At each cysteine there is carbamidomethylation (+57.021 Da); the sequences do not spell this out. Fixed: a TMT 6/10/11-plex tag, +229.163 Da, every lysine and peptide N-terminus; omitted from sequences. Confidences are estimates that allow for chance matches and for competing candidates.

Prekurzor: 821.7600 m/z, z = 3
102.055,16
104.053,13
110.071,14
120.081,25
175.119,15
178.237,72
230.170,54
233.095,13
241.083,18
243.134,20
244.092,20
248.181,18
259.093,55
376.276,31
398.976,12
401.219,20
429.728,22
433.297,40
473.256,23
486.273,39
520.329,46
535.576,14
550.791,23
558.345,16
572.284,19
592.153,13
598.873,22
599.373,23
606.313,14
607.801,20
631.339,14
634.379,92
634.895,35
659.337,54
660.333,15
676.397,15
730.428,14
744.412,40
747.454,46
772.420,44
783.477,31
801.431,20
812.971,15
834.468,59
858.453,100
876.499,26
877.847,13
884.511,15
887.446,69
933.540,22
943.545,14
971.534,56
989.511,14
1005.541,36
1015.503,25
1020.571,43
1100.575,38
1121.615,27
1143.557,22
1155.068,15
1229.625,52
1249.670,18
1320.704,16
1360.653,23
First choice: ENWLDQQAQTSVSALTSSLR
Chance of being right: 99%
Modifications: only the fixed ones; Chemical formula: C102[13C]4H172N29[15N]O37; Bond coverage: 13 of 19; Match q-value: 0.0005; Taxon: Felis catus
Ions assigned:
102.055,16 [immonium E]
104.053,13 [unassigned]
110.071,14 [unassigned]
120.081,25 [unassigned]
175.119,15 [y1]
178.237,72 [unassigned]
230.170,54 [whole tag]
233.095,13 [unassigned]
241.083,18 [unassigned]
243.134,20 [unassigned]
244.092,20 [unassigned]
248.181,18 [unassigned]
259.093,55 [unassigned]
376.276,31 [unassigned]
398.976,12 [unassigned]
401.219,20 [unassigned]
429.728,22 [unassigned]
433.297,40 [unassigned]
473.256,23 [b2]
486.273,39 [unassigned]
520.329,46 [unassigned]
535.576,14 [unassigned]
550.791,23 [unassigned]
558.345,16 [unassigned]
572.284,19 [unassigned]
592.153,13 [unassigned]
598.873,22 [unassigned]
599.373,23 [unassigned]
606.313,14 [unassigned]
607.801,20 [unassigned]
631.339,14 [a3]
634.379,92 [unassigned]
634.895,35 [unassigned]
659.337,54 [b3]
660.333,15 [unassigned]
676.397,15 [y6]
730.428,14 [unassigned]
744.412,40 [unassigned]
747.454,46 [unassigned]
772.420,44 [b4]
783.477,31 [unassigned]
801.431,20 [unassigned]
812.971,15 [unassigned]
834.468,59 [y8]
858.453,100 [unassigned]
876.499,26 [unassigned]
877.847,13 [unassigned]
884.511,15 [unassigned]
887.446,69 [b5]
933.540,22 [y9]
943.545,14 [unassigned]
971.534,56 [unassigned]
989.511,14 [unassigned]
1005.541,36 [unassigned]
1015.503,25 [b6]
1020.571,43 [y10]
1100.575,38 [unassigned]
1121.615,27 [y11]
1143.557,22 [b7]
1155.068,15 [unassigned]
1229.625,52 [unassigned]
1249.670,18 [y12]
1320.704,16 [y13]
1360.653,23 [unassigned]
Probable second peptide in the scan: VAGTGEGGLEEMVEELNSGK, charge 3, m/z 822.09; its peaks: 376.276 is y1 | 433.297 is y2 | 520.329 is y3 | 558.345 is b4 | 744.412 is b6 | 747.454 is y5 | 801.431 is b7 | 858.453 is b8 | 876.499 is y6 | 971.534 is b9 | 1005.541 is y7 | 1100.575 is b10 | 1229.625 is b11 | 1360.653 is b12

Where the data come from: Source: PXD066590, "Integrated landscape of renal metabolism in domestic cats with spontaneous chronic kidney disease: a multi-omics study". This sample is of Felis catus origin. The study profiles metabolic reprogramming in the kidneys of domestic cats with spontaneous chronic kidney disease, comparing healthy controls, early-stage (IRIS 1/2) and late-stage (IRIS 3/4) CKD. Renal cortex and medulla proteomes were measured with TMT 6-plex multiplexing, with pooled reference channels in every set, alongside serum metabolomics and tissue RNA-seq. Recorded for this sample: material: kidney medulla. The peptides come from proteins digested with trypsin. Data were collected on Orbitrap Fusion Lumos.